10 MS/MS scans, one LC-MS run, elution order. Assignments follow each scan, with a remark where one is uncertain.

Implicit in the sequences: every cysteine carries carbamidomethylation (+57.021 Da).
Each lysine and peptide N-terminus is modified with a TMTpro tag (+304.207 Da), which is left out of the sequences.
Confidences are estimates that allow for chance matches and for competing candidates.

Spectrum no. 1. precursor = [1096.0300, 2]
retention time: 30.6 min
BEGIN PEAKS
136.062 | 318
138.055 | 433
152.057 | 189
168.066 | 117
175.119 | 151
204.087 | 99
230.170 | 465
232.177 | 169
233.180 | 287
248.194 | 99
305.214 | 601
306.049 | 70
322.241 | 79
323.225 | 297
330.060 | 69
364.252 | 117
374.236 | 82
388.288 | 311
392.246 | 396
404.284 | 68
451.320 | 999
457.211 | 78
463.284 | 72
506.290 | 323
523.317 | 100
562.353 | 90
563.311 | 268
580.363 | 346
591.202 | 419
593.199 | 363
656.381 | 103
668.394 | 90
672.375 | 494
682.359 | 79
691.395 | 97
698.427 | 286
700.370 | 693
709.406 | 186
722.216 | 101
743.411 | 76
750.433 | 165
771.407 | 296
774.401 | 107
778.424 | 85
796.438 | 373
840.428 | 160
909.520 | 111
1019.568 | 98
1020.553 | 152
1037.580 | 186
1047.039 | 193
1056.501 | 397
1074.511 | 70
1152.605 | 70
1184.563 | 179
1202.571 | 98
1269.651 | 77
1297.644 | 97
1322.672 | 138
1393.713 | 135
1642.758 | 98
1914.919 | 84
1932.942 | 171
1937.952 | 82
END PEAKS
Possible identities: {"SNGHTS(ph)ADQLSEEK": 0.55, "SNGHT(ph)SADQLSEEK": 0.45}
Positional isomers that this scan does not fully resolve.
Species: Mus musculus
Peak identities for the first candidate: cleaved tag 305.214 | a1 364.252 | b1 392.246 | y1 451.320 | b2 506.290 | y2-H2O 562.353 | b3 563.311 | y2 580.363 | a4 672.375 | b4-H2O 682.359 | y3-H2O 691.395 | b4 700.370 | y3 709.406 | y4-H2O 778.424 | y4 796.438 | y5 909.520 | y6-H2O 1019.568 | y6-NH3 1020.553 | y6 1037.580 | prec-H3PO4^2 1047.039 | b8-H3PO4 1056.501 | y7 1152.605 | b9-H3PO4 1184.563 | b10-H3PO4 1297.644 | y10-H3PO4 1393.713 | b13-H3PO4 1642.758

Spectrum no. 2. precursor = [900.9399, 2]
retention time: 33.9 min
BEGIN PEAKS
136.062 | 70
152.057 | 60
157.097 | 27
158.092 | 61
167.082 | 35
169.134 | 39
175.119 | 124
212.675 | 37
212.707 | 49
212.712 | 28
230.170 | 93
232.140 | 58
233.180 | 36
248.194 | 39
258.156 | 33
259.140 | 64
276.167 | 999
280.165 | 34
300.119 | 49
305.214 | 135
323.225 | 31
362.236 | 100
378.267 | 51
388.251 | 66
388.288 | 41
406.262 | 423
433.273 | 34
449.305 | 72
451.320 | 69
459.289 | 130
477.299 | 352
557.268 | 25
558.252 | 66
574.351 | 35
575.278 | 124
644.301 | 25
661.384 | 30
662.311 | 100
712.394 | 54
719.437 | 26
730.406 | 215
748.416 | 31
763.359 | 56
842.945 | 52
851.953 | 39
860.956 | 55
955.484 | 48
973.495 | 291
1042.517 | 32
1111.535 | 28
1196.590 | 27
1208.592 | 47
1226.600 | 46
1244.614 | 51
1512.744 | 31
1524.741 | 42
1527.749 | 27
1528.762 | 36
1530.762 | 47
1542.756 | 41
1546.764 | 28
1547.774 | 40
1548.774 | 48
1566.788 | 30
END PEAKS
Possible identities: {"TAPSS(ph)PLTSPSDTR": 0.98}
Modifications: phosphorylation on S5 | Chemical formula: C66[13C]7H123N18[15N]2O30P | Monoisotopic mass: 1799.8627 Da | Share of listed intensity explained: 69% | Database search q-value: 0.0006 | Species: Mus musculus | Order not shown by the fragments: P6-L7, P10-D12
Peak identities: y1-NH3 158.092 | y1 175.119 | y2-H2O 258.156 | y2-NH3 259.140 | y2 276.167 | PSD internal 300.119 | cleaved tag 305.214 | a1 378.267 | b1 406.262 | a2 449.305 | b2-H2O 459.289 | b2 477.299 | y5-H2O 557.268 | y5-NH3 558.252 | b3 574.351 | y5 575.278 | y6-H2O 644.301 | b4 661.384 | y6 662.311 | b5-H3PO4 730.406 | y7 763.359 | prec-H3PO4^2 851.953 | y9-H2O 955.484 | y9 973.495 | y10-H3PO4 1042.517 | b9-H2O 1208.592 | b9 1226.600

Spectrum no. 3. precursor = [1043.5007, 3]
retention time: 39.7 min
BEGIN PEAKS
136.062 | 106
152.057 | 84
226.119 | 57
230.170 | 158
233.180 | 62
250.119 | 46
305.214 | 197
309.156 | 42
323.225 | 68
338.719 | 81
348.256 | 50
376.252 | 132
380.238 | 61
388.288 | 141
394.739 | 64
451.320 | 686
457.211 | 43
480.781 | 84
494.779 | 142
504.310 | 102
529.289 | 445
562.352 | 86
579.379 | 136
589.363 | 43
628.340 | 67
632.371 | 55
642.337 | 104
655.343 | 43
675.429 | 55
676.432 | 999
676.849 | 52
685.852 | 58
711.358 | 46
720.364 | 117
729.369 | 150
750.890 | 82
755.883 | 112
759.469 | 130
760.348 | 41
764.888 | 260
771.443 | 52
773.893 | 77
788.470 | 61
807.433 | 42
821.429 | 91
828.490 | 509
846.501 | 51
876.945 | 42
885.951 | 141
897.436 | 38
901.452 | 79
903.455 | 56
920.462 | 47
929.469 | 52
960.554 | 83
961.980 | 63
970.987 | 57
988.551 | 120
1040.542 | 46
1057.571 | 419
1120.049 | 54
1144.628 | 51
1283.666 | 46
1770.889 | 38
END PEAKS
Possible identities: {"AQQRAES(ph)PETSAVESTQST(ph)PQK": 0.98}
Modifications: phosphorylation on S7 and phosphorylation on T19 | Chemical formula: C111[13C]14H210N32[15N]4O52P2 | Monoisotopic mass: 3127.4721 Da | Share of listed intensity explained: 60% | Species: Mus musculus | Order not shown by the fragments: A5-E6, S7-T19
Peak identities: PQ internal 226.119 | cleaved tag 305.214 | y3^2 338.719 | a1 348.256 | b1 376.252 | y4-H3PO4^2 380.238 | b4^2 394.739 | y1 451.320 | b6^2 494.779 | b2 504.310 | b7-H3PO4^2 529.289 | y2-NH3 562.352 | y2 579.379 | b3 632.371 | b9-H3PO4^2 642.337 | y3 676.432 | y4-H3PO4 759.469 | b4-NH3 771.443 | b4 788.470 | b13-H3PO4^2 821.429 | y5-H3PO4 846.501 | b14-H3PO4^2 885.951 | b15-H3PO4^2 929.469 | a6 960.554 | b6 988.551 | b7-H3PO4 1057.571 | b9-H3PO4 1283.666 | b14-H3PO4 1770.889

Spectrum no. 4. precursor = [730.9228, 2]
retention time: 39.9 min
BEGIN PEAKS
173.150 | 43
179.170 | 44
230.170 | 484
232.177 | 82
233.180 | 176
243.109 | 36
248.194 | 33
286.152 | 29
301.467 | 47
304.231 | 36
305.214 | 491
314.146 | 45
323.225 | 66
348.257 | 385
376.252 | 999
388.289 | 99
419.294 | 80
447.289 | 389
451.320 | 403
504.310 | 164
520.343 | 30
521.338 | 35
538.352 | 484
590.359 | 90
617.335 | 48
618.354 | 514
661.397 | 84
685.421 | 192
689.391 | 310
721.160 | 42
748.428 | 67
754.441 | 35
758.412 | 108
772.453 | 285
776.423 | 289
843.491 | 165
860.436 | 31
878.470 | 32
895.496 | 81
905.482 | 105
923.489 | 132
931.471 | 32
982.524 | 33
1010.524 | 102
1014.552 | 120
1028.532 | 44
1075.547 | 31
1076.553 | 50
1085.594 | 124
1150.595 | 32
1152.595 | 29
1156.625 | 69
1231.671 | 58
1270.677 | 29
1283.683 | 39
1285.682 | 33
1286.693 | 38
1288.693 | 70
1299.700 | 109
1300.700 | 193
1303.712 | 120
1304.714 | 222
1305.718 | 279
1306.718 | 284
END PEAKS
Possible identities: {"AAGNASFSK": 0.99}
Modifications: only the fixed ones | Chemical formula: C52[13C]14H107N13[15N]4O19 | Monoisotopic mass: 1459.8280 Da | Share of listed intensity explained: 67% | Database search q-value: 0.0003 | Species: Mus musculus | Order not shown by the fragments: none
Peak identities: AGN internal 243.109 | cleaved tag 305.214 | AGNA internal 314.146 | a1 348.257 | b1 376.252 | a2 419.294 | b2 447.289 | y1 451.320 | b3 504.310 | y2-H2O 520.343 | y2 538.352 | a4 590.359 | b4 618.354 | a5 661.397 | y3 685.421 | b5 689.391 | a6 748.428 | y4-H2O 754.441 | b6-H2O 758.412 | y4 772.453 | b6 776.423 | y5 843.491 | a7 895.496 | b7-H2O 905.482 | b7 923.489 | a8 982.524 | b8 1010.524 | y7 1014.552 | y8 1085.594

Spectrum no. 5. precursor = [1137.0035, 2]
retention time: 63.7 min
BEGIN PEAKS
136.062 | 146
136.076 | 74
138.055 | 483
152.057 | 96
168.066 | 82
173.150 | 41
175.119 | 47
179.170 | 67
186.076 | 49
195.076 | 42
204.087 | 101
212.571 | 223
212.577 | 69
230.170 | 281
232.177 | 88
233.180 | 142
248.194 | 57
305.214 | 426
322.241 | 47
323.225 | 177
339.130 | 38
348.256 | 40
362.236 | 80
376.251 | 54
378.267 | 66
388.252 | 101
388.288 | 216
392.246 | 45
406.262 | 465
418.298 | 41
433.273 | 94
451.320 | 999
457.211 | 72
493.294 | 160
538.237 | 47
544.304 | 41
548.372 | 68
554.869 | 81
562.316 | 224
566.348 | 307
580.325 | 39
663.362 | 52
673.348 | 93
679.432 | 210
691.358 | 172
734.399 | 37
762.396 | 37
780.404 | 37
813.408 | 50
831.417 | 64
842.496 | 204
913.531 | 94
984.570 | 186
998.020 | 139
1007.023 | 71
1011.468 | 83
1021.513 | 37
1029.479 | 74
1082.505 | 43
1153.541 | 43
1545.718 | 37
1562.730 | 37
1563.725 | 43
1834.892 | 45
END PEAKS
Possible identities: {"TSS(ph)EAS(ph)M(ox)DAAYLDK": 0.98}
Modifications: phosphorylation on S3, phosphorylation on S6 and oxidation on M7 | Chemical formula: C77[13C]14H149N17[15N]4O39P2S | Monoisotopic mass: 2271.9869 Da | Share of listed intensity explained: 46% | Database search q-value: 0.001 | Species: Mus musculus | Order not shown by the fragments: S3-D8
Peak identities: Y immonium 136.076 | cleaved tag 305.214 | a1 378.267 | b1 406.262 | y1 451.320 | b2 493.294 | b3-H3PO4 562.316 | y2 566.348 | y3 679.432 | b4-H3PO4 691.358 | b5-H3PO4 762.396 | y4 842.496 | y5 913.531 | y6 984.570

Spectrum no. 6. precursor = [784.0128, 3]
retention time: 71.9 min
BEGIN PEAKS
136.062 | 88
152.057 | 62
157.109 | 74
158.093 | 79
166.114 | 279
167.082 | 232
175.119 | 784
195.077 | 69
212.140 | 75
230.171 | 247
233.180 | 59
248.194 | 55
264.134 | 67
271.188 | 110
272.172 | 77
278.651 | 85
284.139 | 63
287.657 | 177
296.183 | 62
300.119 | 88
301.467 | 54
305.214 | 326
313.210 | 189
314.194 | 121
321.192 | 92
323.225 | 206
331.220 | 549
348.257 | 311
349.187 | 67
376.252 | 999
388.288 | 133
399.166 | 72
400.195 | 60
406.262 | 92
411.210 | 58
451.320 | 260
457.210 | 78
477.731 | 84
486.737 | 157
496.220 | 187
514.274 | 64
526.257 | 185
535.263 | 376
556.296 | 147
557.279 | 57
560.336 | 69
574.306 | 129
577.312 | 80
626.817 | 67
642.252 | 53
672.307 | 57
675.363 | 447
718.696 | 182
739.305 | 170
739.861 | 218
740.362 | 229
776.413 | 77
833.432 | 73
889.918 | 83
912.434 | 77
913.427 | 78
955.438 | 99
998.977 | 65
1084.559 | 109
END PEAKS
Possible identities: unidentified

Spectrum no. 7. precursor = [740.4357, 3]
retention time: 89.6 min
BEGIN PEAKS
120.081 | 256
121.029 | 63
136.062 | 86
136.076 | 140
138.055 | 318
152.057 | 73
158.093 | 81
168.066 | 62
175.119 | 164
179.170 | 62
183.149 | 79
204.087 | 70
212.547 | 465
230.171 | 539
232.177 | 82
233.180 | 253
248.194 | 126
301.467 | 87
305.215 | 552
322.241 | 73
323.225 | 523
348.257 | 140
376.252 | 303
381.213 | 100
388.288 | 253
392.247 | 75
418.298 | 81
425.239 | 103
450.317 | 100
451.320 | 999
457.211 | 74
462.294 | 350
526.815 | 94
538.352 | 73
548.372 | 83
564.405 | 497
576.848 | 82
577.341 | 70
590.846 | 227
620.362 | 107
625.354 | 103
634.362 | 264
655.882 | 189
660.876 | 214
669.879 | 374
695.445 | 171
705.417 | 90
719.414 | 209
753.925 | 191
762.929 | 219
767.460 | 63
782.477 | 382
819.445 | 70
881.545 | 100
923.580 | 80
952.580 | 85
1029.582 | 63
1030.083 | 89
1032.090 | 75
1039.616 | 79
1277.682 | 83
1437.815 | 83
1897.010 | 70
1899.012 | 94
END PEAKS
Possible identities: {"AKDEQSAVSMLK": 0.99}
Modifications: only the fixed ones | Chemical formula: C78[13C]21H170N18[15N]6O29S | Monoisotopic mass: 2218.2813 Da | Share of listed intensity explained: 51% | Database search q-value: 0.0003 | Species: Mus musculus | Order not shown by the fragments: K2-D3
Peak identities: cleaved tag 305.215 | a1 348.257 | b1 376.252 | y1 451.320 | b3^2 462.294 | b4^2 526.815 | y2 564.405 | b5^2 590.846 | b6-H2O^2 625.354 | b6^2 634.362 | b7-H2O^2 660.876 | b7^2 669.879 | y3 695.445 | b8^2 719.414 | b9-H2O^2 753.925 | b9^2 762.929 | y4 782.477 | b10-H2O^2 819.445 | y5 881.545 | b3 923.580 | y6 952.580 | y7 1039.616 | b8 1437.815

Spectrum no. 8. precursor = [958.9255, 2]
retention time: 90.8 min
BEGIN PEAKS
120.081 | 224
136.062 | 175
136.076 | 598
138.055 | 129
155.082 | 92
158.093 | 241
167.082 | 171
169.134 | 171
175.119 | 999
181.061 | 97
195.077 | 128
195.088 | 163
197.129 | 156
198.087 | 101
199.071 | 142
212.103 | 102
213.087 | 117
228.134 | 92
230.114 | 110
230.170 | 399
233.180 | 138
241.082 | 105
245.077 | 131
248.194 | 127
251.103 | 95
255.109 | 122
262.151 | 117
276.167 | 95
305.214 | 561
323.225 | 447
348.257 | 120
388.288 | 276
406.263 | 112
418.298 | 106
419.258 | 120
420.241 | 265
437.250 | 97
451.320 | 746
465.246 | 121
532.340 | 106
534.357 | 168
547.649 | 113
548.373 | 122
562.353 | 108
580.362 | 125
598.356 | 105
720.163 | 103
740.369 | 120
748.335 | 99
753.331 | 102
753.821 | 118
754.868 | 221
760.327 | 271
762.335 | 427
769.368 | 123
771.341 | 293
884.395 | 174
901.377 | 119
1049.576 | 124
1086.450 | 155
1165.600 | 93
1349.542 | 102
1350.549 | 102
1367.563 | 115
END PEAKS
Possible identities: not identified

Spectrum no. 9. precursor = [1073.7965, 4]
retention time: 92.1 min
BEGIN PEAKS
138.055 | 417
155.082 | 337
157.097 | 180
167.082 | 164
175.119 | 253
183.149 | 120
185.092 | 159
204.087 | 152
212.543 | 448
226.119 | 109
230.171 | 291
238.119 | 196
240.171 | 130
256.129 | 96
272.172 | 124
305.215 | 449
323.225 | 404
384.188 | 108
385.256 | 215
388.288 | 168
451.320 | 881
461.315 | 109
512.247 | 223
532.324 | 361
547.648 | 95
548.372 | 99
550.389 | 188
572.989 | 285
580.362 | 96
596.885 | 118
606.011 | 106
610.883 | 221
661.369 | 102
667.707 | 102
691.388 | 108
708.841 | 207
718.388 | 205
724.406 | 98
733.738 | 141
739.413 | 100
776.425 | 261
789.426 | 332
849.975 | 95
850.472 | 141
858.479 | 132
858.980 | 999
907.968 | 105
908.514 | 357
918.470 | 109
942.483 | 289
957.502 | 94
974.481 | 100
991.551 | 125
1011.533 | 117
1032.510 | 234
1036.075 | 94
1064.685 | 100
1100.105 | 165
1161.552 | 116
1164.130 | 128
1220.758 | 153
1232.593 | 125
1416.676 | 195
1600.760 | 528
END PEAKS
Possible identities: {"RPETKPGS(ph)TGDVPSAQQPGIPSPSAENEAGEFPLR": 0.60, "RPETKPGST(ph)GDVPSAQQPGIPSPSAENEAGEFPLR": 0.35}
Positional isomers that this scan does not fully resolve.
Species: Mus musculus
Peak identities for the first candidate: PG internal 155.082 | PS-CO internal 157.097 | PS-H2O internal 167.082 | y1 175.119 | PS internal 185.092 | QP internal 226.119 | PSA-H2O internal 238.119 | PSA internal 256.129 | cleaved tag 305.215 | PSAQ internal 384.188 | y3 385.256 | b1 461.315 | PSAQQ internal 512.247 | y4 532.324 | b5^2 610.883 | y5 661.369 | y13^2 708.841 | y6 718.388 | y7 789.426 | b11-H3PO4^2 858.980 | b11^2 907.968 | b12-H3PO4^2 908.514 | y8 918.470 | b12^2 957.502 | y9 1032.510 | b15-H3PO4^2 1036.075 | b16-H3PO4^2 1100.105 | y10 1161.552 | b17-H3PO4^2 1164.130 | b5 1220.758 | y11 1232.593 | y13 1416.676 | y15 1600.760

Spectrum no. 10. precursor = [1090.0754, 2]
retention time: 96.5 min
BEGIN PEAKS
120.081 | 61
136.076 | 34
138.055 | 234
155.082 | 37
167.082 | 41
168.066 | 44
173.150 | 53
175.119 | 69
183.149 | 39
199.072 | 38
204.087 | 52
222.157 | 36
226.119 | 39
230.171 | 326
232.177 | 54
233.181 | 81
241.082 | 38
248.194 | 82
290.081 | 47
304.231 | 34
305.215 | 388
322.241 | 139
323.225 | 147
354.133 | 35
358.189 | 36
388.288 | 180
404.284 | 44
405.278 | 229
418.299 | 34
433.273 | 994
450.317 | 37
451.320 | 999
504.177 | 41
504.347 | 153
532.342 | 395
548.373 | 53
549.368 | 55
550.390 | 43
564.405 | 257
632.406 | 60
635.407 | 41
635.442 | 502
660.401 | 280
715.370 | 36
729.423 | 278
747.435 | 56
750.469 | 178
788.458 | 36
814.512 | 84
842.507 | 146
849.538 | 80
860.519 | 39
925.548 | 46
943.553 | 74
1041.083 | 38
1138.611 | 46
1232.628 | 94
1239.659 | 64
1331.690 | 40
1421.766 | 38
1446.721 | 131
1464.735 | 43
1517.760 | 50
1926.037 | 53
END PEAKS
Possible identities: {"QVQSLT(ph)CEVDALK": 0.65, "QVQS(ph)LTCEVDALK": 0.35}
Positional isomers that this scan does not fully resolve.
Species: Mus musculus
Peak identities for the first candidate: CE internal 290.081 | cleaved tag 305.215 | a1 405.278 | b1 433.273 | y1 451.320 | CEVD internal 504.177 | a2 504.347 | b2 532.342 | y2 564.405 | a3 632.406 | y3 635.442 | b3 660.401 | b4-H2O 729.423 | b4 747.435 | y4 750.469 | b5-H2O 842.507 | y5 849.538 | b5 860.519 | b6-H3PO4 943.553 | prec-H3PO4^2 1041.083 | y7 1138.611 | b8-H3PO4 1232.628 | b9-H3PO4 1331.690 | y10-H3PO4 1421.766 | b10-H3PO4 1446.721 | b11-H3PO4 1517.760

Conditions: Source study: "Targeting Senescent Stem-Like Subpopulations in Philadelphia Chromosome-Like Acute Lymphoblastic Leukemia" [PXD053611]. The sample under study is from Mus musculus. Cells were lysed, digested, desalted and labelled with TMT16, then pooled. The pool was separated by high-pH HPLC into 40 fractions concatenated to 20. Phosphopeptides were enriched with TiO2 and analysed on a Q Exactive HF. Recorded for this sample: run type: fraction series; material: leukemia cells from xenograft; health: CRLF2-rearranged Ph-like B-cell acute lymphoblastic leukemia; treatment: ruxolitinib in vivo; extract: TiO2 phosphopeptide enrichment; mixed channels: ruxolitinib 0, 3, 7, 28, 56 days in two xenograft models; fraction: 20. enzyme=trypsin. Spectra were acquired by HCD fragmentation; the instrument was Q Exactive HF.